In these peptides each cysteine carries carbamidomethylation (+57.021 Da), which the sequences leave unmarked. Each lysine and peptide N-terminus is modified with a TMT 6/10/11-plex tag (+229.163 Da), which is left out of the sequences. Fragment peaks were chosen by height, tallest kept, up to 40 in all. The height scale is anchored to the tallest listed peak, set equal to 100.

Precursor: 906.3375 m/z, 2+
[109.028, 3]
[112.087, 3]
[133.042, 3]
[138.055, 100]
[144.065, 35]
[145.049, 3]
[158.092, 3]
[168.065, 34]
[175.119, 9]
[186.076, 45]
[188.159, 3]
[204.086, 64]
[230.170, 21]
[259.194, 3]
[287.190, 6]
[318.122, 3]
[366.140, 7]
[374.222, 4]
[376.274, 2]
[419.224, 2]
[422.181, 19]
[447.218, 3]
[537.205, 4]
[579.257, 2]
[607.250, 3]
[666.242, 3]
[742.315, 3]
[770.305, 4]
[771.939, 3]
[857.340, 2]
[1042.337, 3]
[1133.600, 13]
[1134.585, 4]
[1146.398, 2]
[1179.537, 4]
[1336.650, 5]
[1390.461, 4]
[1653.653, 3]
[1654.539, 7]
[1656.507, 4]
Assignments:
- 112.087: imm. R-NH3
- 133.042: imm. C(cam)
- 158.092: y1-NH3
- 175.119: y1
- 230.170: tag ion
- 259.194: a1
- 287.190: b1
- 318.122: y2-NH3
- 419.224: a2
- 422.181: y3
- 447.218: b2
- 537.205: y4
- 579.257: a3
- 607.250: b3
- 666.242: y5
- 742.315: a4
- 770.305: b4
- 857.340: b5
- 1042.337: y8
- 1146.398: b7
- 1390.461: b9
Candidate peptides:
1) GCCYSCEEDSCR (confidence 99%)
Elemental formula: C65[13C]4H107N20[15N]O28S4
Calculated monoisotopic mass: 1810.6582 Da
Precursor mass error: +1.3 ppm
Source protein: Mucin 5AC, oligomeric mucus/gel-forming (A0A9L0SP35)
Location: 1405-1416
Taxon: Equus caballus
Stretches of unproven order: C6-E7, S10-C11

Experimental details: Organism(s): Equus caballus. Saliva collected by Salivette; acetone precipitation, DTT reduction, iodoacetamide alkylation, trypsin digestion, TMT 6-plex labelling with pooled internal standard; nano-LC (UltiMate 3000 RSLCnano) with Q Exactive Plus MS/MS. Experimental condition: material: saliva; mixed conditions: acute abdominal disease and healthy horses with pooled internal standard. Digestion protease: trypsin. The experiment used Q Exactive Plus as its mass spectrometer.